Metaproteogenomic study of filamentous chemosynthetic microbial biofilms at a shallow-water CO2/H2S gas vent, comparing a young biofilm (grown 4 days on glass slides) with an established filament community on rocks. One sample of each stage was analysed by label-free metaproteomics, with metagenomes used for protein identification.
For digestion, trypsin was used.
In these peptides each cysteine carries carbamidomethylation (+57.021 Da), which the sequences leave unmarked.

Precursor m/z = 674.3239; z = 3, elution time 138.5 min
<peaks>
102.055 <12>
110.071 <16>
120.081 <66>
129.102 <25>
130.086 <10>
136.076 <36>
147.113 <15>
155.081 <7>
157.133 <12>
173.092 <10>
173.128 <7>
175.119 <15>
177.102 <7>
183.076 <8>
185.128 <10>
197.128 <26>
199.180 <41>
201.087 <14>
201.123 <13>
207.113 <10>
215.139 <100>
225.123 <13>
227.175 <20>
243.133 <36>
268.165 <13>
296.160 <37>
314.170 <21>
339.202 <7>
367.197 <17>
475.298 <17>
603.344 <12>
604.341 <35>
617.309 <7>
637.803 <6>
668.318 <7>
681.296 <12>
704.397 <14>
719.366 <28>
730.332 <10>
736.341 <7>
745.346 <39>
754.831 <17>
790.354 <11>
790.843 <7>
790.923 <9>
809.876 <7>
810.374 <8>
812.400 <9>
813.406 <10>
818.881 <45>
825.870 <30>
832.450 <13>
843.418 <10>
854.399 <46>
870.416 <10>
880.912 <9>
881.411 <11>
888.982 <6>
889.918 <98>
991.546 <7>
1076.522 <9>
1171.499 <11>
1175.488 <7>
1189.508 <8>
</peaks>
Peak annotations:
147.113 y(1)+
475.298 y(4)+
604.341 y(5)+
719.366 y(6)+
832.450 y(7)+
637.803 y(11)++
745.346 y(13)++
818.881 y(14)++
854.399 y(15)++
889.918 y(16)++
243.133 b(2)+
314.170 b(3)+
1189.508 b(11)+
129.102 y(1)-H2O+
130.086 y(1)-NH3+
736.341 y(13)-H2O++
809.876 y(14)-H2O++
810.374 y(14)-NH3++
880.912 y(16)-H2O++
881.411 y(16)-NH3++
225.123 b(2)-H2O+
296.160 b(3)-H2O+
367.197 b(4)-H2O+
730.332 b(7)-NH3+
1171.499 b(11)-H2O+
102.055 a(1)+
215.139 a(2)+
668.318 precursor-H2O+++
155.081 AT-H2O internal
157.133 LA-CO internal
173.092 AT internal
183.076 EA-H2O internal
185.128 LA internal
201.087 EA internal
120.081 imm(F)
Best candidate: ELAAFSQFASDLDEATRK + a sodium ion in place of a proton (+21.982 Da) (site open) - fairly high, 90%
Neutral mass: 2019.950 Da